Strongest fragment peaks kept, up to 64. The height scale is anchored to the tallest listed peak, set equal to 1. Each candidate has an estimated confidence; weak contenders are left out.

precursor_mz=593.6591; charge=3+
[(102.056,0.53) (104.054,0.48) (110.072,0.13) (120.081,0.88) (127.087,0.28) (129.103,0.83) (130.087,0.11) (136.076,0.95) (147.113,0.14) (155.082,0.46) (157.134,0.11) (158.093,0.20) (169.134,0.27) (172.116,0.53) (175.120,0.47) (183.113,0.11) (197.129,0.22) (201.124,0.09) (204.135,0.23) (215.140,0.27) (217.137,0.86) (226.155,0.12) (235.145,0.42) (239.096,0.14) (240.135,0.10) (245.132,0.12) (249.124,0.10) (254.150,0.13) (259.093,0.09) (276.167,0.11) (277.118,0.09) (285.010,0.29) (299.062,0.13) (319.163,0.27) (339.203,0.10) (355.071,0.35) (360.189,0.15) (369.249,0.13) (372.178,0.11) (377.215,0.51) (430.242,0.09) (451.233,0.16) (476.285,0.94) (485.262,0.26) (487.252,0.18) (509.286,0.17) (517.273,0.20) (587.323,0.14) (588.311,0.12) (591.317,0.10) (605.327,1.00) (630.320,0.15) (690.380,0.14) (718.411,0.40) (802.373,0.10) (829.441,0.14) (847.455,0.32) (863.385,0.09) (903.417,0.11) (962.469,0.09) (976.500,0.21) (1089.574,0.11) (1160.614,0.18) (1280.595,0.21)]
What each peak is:
102.056: E immonium
136.076: Y immonium
158.093: y_1-NH3
175.120: y_1
235.145: a_2
245.132: b_2-H2O
276.167: y_2
360.189: y_3-NH3
372.178: internal LEE
377.215: y_3
476.285: y_4
485.262: internal LEEL
587.323: y_5-H2O
605.327: y_5
690.380: b_6
718.411: y_6
829.441: y_7-H2O
847.455: y_7
976.500: y_8
1089.574: y_9
1160.614: y_10
Rank 1: VYDKLALEELEVTTR
Chance of being right: 50%
Other candidates: VYDKLALEEIEVTTR (50%)
Mass alone cannot separate the I and L versions.

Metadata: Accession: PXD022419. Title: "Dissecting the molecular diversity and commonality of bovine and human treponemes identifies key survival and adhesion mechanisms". Conditions of this sample: material: cell pellet. Digestion was done with trypsin. Instrument: Q Exactive.